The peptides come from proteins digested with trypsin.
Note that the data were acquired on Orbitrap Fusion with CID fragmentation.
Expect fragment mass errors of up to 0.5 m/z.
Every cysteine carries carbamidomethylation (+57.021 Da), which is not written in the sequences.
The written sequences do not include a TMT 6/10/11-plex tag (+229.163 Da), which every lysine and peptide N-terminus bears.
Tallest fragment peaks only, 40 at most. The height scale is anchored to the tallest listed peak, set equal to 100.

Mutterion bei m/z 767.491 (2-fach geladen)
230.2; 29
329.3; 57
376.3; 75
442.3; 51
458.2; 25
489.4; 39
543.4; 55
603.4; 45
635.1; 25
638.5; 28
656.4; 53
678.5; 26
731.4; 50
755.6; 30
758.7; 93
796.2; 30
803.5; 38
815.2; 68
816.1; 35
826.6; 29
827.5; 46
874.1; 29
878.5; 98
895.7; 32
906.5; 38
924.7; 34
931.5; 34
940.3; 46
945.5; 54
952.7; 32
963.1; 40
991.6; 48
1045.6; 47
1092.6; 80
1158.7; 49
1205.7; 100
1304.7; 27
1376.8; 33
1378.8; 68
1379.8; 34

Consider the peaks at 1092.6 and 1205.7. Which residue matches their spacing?
A residue mass of 113.1, that of leucine or isoleucine (L/I), matches the observed gap of 113.1.

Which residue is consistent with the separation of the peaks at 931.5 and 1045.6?
The gap amounts to 114.1; the matching residue is asparagine (N) at residue mass 114.0.

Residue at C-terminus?
K (lysine).

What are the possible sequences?
1. VLTLFQNIK, near certain, 99%

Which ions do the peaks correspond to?
y8+ = 1205.7; y5+ = 878.5; parent-H2O++ = 758.7; y7+ = 1092.6; y1+ = 376.3; b1+ = 329.3; b3+ = 543.4; b4+ = 656.4; b2+ = 442.3; y4+ = 731.4; b8+ = 1158.7; y6+ = 991.6; b7+ = 1045.6; y3+ = 603.4; y2+ = 489.4; b5+ = 803.5; b6+ = 931.5; b4-H2O+ = 638.5

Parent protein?
Armadillo repeat-containing protein 10 (ARMC10, Q8N2F6), residues 280 to 288.

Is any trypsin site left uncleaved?
No missed cleavages.